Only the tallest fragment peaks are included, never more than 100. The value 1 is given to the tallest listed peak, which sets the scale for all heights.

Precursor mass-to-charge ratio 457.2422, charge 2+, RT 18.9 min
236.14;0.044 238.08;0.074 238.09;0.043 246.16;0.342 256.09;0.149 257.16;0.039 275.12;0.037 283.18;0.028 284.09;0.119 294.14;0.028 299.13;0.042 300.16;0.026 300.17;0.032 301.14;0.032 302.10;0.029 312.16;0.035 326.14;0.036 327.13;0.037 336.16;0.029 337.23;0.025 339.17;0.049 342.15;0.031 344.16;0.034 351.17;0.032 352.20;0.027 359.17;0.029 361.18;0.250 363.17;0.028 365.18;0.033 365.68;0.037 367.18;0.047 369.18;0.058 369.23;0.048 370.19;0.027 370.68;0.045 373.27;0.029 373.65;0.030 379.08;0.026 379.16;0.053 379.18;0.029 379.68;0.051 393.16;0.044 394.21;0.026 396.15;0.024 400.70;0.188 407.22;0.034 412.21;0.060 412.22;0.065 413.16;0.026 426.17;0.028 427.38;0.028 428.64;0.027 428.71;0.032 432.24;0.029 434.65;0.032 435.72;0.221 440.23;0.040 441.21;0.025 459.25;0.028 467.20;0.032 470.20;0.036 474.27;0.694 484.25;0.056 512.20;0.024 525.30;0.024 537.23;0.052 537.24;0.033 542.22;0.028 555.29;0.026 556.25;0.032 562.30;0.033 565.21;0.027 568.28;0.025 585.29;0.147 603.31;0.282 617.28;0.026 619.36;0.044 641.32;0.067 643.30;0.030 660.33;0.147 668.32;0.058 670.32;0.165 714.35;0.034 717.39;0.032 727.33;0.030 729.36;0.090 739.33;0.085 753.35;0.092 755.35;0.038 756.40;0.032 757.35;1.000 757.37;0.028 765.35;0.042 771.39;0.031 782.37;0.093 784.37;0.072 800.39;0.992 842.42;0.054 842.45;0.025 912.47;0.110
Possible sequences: unknown
Precursor neutral mass: 912.470 Da

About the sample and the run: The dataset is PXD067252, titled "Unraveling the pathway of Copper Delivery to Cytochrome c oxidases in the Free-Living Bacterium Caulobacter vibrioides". In terms of species, the sample is from Caulobacter vibrioides NA1000. Digest: trypsin. The instrument was timsTOF Pro.